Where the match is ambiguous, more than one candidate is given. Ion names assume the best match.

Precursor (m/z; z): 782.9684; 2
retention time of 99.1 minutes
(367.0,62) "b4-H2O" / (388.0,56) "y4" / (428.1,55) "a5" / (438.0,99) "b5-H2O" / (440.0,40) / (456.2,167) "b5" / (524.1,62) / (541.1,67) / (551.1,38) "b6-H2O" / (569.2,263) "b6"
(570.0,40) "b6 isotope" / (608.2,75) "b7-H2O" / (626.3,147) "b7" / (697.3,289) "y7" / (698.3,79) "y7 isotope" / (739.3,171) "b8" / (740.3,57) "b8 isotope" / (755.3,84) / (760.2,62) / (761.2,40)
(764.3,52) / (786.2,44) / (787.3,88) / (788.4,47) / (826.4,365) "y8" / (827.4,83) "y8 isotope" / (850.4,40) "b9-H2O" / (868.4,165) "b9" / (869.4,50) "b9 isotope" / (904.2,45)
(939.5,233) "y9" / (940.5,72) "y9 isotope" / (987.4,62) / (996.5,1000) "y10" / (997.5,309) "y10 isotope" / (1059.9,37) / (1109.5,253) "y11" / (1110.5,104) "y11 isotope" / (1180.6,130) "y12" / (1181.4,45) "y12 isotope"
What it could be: {"EALAAIGLEPLVLGAK": 0.90}
PTMs: none
Chemical formula: C72H125N17O21
Precursor mass error: -0.9 ppm
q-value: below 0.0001
Neutral mass: 1563.922 Da
Order not fixed by the main ion series: E1-A4, P10-V12, L13-K16

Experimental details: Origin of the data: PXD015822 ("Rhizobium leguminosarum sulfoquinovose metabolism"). This sample is of Rhizobium cf. leguminosarum origin. Experimental condition: material: whole cell lysate; treatment: sulfoquinovose. Digestion protease: trypsin. Mass spectrometer LTQ Orbitrap Elite, fragmentation CID. Expect fragment mass errors of up to 0.5 m/z.